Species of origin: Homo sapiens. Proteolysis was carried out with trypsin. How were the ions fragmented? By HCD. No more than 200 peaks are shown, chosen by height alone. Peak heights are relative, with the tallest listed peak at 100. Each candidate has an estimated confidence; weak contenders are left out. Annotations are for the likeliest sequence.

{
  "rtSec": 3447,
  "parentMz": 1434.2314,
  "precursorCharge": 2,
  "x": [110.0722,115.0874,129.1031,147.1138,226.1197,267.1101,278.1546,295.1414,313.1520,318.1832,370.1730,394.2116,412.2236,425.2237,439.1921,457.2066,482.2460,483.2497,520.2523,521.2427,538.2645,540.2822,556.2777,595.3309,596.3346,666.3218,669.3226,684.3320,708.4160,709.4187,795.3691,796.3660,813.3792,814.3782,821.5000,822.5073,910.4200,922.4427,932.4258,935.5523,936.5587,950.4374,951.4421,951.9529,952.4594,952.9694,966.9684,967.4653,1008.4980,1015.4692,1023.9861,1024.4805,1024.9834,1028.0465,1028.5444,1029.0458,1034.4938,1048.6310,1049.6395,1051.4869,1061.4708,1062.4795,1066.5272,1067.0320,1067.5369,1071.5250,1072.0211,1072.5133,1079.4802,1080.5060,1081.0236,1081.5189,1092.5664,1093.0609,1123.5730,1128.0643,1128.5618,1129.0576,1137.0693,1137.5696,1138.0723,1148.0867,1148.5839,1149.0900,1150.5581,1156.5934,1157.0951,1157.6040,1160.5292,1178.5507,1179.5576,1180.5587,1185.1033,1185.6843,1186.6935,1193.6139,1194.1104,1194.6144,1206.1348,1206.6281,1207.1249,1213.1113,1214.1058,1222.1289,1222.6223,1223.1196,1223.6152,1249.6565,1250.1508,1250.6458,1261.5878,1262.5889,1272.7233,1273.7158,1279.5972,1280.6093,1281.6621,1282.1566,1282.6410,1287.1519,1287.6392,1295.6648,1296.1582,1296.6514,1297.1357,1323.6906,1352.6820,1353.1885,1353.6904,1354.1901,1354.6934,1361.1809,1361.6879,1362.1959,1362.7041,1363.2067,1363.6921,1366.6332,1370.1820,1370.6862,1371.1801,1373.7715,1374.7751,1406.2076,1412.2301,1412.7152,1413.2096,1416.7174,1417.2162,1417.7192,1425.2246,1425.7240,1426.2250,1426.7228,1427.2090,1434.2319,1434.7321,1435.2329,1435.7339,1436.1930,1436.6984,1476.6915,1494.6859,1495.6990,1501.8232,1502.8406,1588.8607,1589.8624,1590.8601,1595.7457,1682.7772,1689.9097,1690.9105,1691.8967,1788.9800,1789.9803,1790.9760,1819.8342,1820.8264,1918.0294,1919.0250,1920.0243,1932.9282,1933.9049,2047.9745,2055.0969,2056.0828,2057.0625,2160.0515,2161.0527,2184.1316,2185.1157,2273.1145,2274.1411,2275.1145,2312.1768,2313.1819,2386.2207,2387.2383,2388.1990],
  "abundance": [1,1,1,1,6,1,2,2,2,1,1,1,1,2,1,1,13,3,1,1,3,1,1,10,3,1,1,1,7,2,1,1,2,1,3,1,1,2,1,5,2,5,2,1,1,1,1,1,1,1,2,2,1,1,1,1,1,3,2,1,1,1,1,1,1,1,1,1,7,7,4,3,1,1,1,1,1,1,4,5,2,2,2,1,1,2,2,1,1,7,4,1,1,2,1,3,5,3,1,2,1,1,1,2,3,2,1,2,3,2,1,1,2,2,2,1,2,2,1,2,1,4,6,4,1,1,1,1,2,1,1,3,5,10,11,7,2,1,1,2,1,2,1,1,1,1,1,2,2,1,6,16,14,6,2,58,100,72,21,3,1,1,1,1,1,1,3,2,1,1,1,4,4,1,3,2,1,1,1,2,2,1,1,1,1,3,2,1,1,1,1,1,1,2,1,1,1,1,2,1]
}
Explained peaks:
m/z 147.11: y1
m/z 278.15: y2
m/z 425.22: y3
m/z 482.25: y4
m/z 595.33: y5
m/z 708.42: y6
m/z 821.50: y7
m/z 935.55: y8
m/z 1048.63: y9
m/z 1185.68: y10
m/z 1272.72: y11
m/z 1373.77: y12
m/z 1501.82: y13
m/z 1588.86: y14
m/z 1689.91: y15
m/z 1788.98: y16
m/z 1918.03: y17
m/z 2055.10: y18
m/z 1028.05: y18²⁺
m/z 2184.13: y19
m/z 1092.57: y19²⁺
m/z 2312.18: y20
m/z 1156.59: y20²⁺
m/z 1206.13: y21²⁺
m/z 1249.66: y22²⁺
m/z 1362.20: y24²⁺
m/z 370.17: b4
m/z 457.21: b5
m/z 556.28: b6
m/z 684.33: b7
m/z 813.38: b8
m/z 950.44: b9
m/z 1079.48: b10
m/z 1178.55: b11
m/z 1279.60: b12
m/z 1366.63: b13
m/z 1494.69: b14
m/z 1595.75: b15
m/z 1682.78: b16
m/z 1819.83: b17
m/z 910.42: b17²⁺
m/z 1932.93: b18
m/z 966.97: b18²⁺
m/z 1023.99: b19²⁺
m/z 2160.05: b20
m/z 2273.11: b21
m/z 1137.07: b21²⁺
m/z 2386.22: b22
m/z 1193.61: b22²⁺
m/z 1222.13: b23²⁺
m/z 1295.66: b24²⁺
m/z 1361.18: b25²⁺
m/z 129.10: y1-H2O
m/z 1148.09: y20-NH3²⁺
m/z 1353.19: y24-H2O²⁺
m/z 439.19: b5-H2O
m/z 538.26: b6-H2O
m/z 666.32: b7-H2O
m/z 795.37: b8-H2O
m/z 932.43: b9-H2O
m/z 1061.47: b10-H2O
m/z 1160.53: b11-H2O
m/z 1261.59: b12-H2O
m/z 1476.69: b14-H2O
m/z 1015.47: b19-NH3²⁺
m/z 1071.53: b20-H2O²⁺
m/z 1072.02: b20-NH3²⁺
m/z 1128.06: b21-H2O²⁺
m/z 1128.56: b21-NH3²⁺
m/z 1185.10: b22-NH3²⁺
m/z 1213.11: b23-H2O²⁺
m/z 1287.15: b24-NH3²⁺
m/z 1352.68: b25-NH3²⁺
m/z 922.44: a9
m/z 1051.49: a10
m/z 1150.56: a11
m/z 1425.22: parent-H2O²⁺
m/z 1425.72: parent-NH3²⁺
m/z 1434.23: parent²⁺
m/z 226.12: PQ internal
m/z 267.11: EH internal
m/z 295.14: SPQ-H2O internal
m/z 313.15: SPQ internal
m/z 318.18: LGF internal
m/z 412.22: PQSV internal
m/z 540.28: PQSVQ internal
m/z 669.32: PQSVQE internal
m/z 110.07: Imm-H
m/z 483.25: y4+i
m/z 596.33: y5+i
m/z 709.42: y6+i
m/z 796.37: b8-H2O+i
m/z 814.38: b8+i
m/z 822.51: y7+i
m/z 936.56: y8+i
m/z 951.44: b9+i
m/z 967.47: b18²⁺+i
m/z 1024.48: b19²⁺+i
m/z 1024.98: b19²⁺+2i
m/z 1028.54: y18²⁺+i
m/z 1029.05: y18²⁺+2i
m/z 1049.64: y9+i
m/z 1062.48: b10-H2O+i
m/z 1072.51: b20-NH3²⁺+i
m/z 1093.06: y19²⁺+i
m/z 1129.06: b21-NH3²⁺+i
m/z 1137.57: b21²⁺+i
m/z 1138.07: b21²⁺+2i
m/z 1148.58: y20-NH3²⁺+i
m/z 1149.09: y20-NH3²⁺+2i
m/z 1157.10: y20²⁺+i
m/z 1157.60: y20²⁺+2i
m/z 1179.56: b11+i
m/z 1180.56: b11+2i
m/z 1186.69: y10+i
m/z 1194.11: b22²⁺+i
m/z 1194.61: b22²⁺+2i
m/z 1206.63: y21²⁺+i
m/z 1207.12: y21²⁺+2i
m/z 1222.62: b23²⁺+i
m/z 1223.12: b23²⁺+2i
m/z 1223.62: b23²⁺+3i
m/z 1250.15: y22²⁺+i
m/z 1250.65: y22²⁺+2i
m/z 1262.59: b12-H2O+i
m/z 1273.72: y11+i
m/z 1280.61: b12+i
m/z 1296.16: b24²⁺+i
m/z 1296.65: b24²⁺+2i
m/z 1353.69: y24-H2O²⁺+i
m/z 1354.19: y24-H2O²⁺+2i
m/z 1354.69: y24-H2O²⁺+3i
m/z 1361.69: b25²⁺+i
m/z 1362.70: y24²⁺+i
m/z 1363.21: y24²⁺+2i
m/z 1374.78: y12+i
m/z 1426.23: parent-NH3²⁺+i
m/z 1426.72: parent-NH3²⁺+2i
m/z 1434.73: parent²⁺+i
m/z 1435.23: parent²⁺+2i
m/z 1435.73: parent²⁺+3i
m/z 1495.70: b14+i
m/z 1589.86: y14+i
m/z 1590.86: y14+2i
m/z 1690.91: y15+i
m/z 1789.98: y16+i
m/z 1790.98: y16+2i
m/z 1820.83: b17+i
m/z 1919.03: y17+i
m/z 1920.02: y17+2i
m/z 2161.05: b20+i
m/z 2313.18: y20+i
m/z 2387.24: b22+i
Proposed sequence: GSPQSVQEHEVTSQTSHLNLLLGFMK - 99%
Modifications: none
Formula: C124H199N35O41S
Monoisotopic mass: 2866.4283 Da
Cleavages seen: 23 of 25
From protein: TNF receptor-associated factor 1 (TRAF1, Q13077)
Position in protein: 99-124
Order taken from the database: G1-S2, P3-Q4